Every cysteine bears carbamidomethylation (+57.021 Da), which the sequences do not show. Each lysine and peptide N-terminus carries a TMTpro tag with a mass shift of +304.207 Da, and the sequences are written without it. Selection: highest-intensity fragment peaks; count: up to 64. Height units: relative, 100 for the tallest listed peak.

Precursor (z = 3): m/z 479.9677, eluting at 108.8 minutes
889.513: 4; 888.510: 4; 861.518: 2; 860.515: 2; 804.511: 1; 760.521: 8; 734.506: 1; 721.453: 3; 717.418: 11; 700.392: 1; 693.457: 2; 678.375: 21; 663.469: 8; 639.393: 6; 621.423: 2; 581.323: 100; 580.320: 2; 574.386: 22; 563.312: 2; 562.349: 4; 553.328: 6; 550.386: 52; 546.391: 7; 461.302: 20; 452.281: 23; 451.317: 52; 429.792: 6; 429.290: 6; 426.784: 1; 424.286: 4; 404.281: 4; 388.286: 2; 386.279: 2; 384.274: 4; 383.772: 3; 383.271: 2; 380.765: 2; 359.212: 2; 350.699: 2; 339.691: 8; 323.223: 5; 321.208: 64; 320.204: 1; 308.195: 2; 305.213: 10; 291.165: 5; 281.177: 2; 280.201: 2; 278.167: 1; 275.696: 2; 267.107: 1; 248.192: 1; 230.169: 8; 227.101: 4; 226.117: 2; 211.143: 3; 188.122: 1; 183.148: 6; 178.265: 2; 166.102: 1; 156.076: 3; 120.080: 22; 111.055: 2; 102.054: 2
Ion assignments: 102.054: imm. E | 120.080: imm. F | 183.148: internal PI-CO | 211.143: internal PI | 227.101: internal EP | 275.696: y2(2+) | 305.213: whole tag | 308.195: internal PPI | 380.765: y4(2+) | 424.286: a1 | 429.290: y5(2+) | 429.792: y5(2+) M+1 | 451.317: y1 | 452.281: b1 | 550.386: y2 | 553.328: a2 | 563.312: b2-H2O | 581.323: b2 | 663.469: y3 | 678.375: b3 | 760.521: y4 | 860.515: a5 | 888.510: b5 | 889.513: b5 M+1
Peptide call: FEPPIVK, secure, 99%
Modified residues: only the fixed ones; Theoretical neutral mass: 1436.8888 Da; Mass error: -5.3 ppm; Backbone bonds with an ion: 6 of 6; Residues the ladder does not order: none

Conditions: Digestion protease: trypsin. The data were collected using HCD fragmentation.